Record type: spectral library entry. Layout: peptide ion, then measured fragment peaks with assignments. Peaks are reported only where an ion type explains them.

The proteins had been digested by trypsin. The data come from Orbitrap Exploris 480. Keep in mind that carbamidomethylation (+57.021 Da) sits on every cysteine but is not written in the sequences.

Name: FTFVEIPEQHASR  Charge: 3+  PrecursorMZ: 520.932
110.07 : 135 = H immonium;
120.08 : 528 = F immonium;
175.12 : 161 = y1;
221.13 : 137 = a2;
231.11 : 138 = b2-H2O;
249.12 : 150 = b2;
333.19 : 61 = y3;
376.19 : 68 = internal-FVE;
598.31 : 76 = y5;
824.40 : 1000 = y7;
937.49 : 124 = y8;
1066.53 : 118 = y9
Confidence in the match: 99%

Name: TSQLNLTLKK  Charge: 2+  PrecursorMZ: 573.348
129.10 : 329 = y1-H2O;
130.09 : 114 = y1-NH3;
147.11 : 212 = y1;
161.09 : 302 = a2;
171.08 : 61 = b2-H2O;
189.09 : 193 = b2;
216.10 : 136 = internal-SQ;
228.13 : 99 = internal-LN;
242.19 : 74 = internal-LK;
257.20 : 31 = y2-H2O;
275.21 : 192 = y2;
299.14 : 125 = b3-H2O;
311.17 : 65 = internal-SQL-H2O;
317.15 : 102 = b3;
329.18 : 46 = internal-SQL;
388.29 : 116 = y3;
430.23 : 38 = b4;
442.27 : 64 = internal-LNLT;
470.30 : 138 = y8-H2O^2;
489.34 : 265 = y4;
564.34 : 39 = prec-H2O^2;
602.42 : 183 = y5;
657.36 : 29 = b6;
699.44 : 76 = y6-NH3;
716.47 : 721 = y6;
812.52 : 46 = y7-NH3;
829.55 : 1000 = y7;
939.60 : 61 = y8-H2O;
940.58 : 752 = y8-NH3;
957.61 : 616 = y8;
1026.63 : 57 = y9-H2O;
1027.62 : 52 = y9-NH3;
1044.64 : 556 = y9
Confidence in the match: 99%

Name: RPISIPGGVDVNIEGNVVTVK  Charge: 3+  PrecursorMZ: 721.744
129.10 : 29 = y1-H2O;
130.09 : 17 = y1-NH3;
147.11 : 54 = y1;
187.11 : 46 = internal-VD-CO;
200.14 : 48 = internal-NI-CO;
201.12 : 17 = internal-IS;
212.10 : 24 = internal-PGG;
214.12 : 28 = internal-VN;
215.10 : 31 = internal-VD;
228.13 : 15 = internal-NI;
243.13 : 16 = internal-IE;
246.18 : 18 = y2;
271.14 : 16 = internal-GNV;
311.17 : 17 = internal-PGGV;
314.17 : 15 = internal-VDV;
329.15 : 27 = internal-DVN;
347.23 : 103 = y3;
367.25 : 19 = b3;
400.18 : 21 = internal-EGNV;
426.20 : 183 = internal-PGGVD;
446.30 : 75 = y4;
454.28 : 24 = b4;
539.37 : 101 = a5;
545.37 : 20 = y5;
567.36 : 387 = b5;
659.41 : 18 = y6;
716.43 : 242 = y7;
778.46 : 275 = b8;
827.46 : 54 = y8-H2O;
845.47 : 422 = y8;
849.53 : 117 = a9;
877.52 : 181 = b9;
958.56 : 160 = y9;
975.53 : 22 = b10-NH3;
992.55 : 1000 = b10;
1055.57 : 53 = y10-NH3;
1063.62 : 20 = a11;
1072.60 : 212 = y10;
1091.62 : 156 = b11;
1171.67 : 28 = y11;
1177.67 : 30 = a12;
1187.65 : 27 = b12-H2O;
1205.66 : 305 = b12;
1269.67 : 27 = y12-NH3;
1318.75 : 87 = b13;
1717.92 : 15 = b17
Confidence in the match: 99%

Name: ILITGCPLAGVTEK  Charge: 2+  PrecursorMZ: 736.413
129.10 : 17 = y1-H2O;
133.04 : 51 = C(cam) immonium;
147.11 : 24 = y1;
187.14 : 54 = internal-IT-CO;
199.18 : 452 = a2;
215.14 : 97 = internal-IT;
218.06 : 15 = internal-GC;
227.18 : 561 = b2;
254.15 : 22 = internal-ITG-H2O;
258.15 : 15 = y2-H2O;
272.16 : 24 = internal-ITG;
276.15 : 14 = y2;
282.18 : 15 = internal-PLA;
310.21 : 18 = internal-LIT-H2O;
319.11 : 58 = internal-TGC;
328.22 : 32 = internal-LIT;
339.20 : 19 = internal-PLAG;
340.26 : 56 = b3;
377.20 : 100 = y3;
385.24 : 21 = internal-LITG;
432.19 : 53 = internal-ITGC;
438.27 : 42 = internal-PLAGV;
441.31 : 30 = b4;
476.27 : 48 = y4;
533.29 : 180 = y5;
539.32 : 20 = internal-PLAGVT;
604.33 : 170 = y6;
717.42 : 41 = y7;
796.46 : 31 = y8-H2O;
814.47 : 880 = y8;
957.47 : 14 = y9-NH3;
974.50 : 203 = y9;
1031.52 : 590 = y10;
1114.55 : 64 = y11-H2O;
1132.57 : 1000 = y11;
1227.64 : 51 = y12-H2O;
1245.65 : 476 = y12;
1358.73 : 44 = y13
Confidence in the match: 99%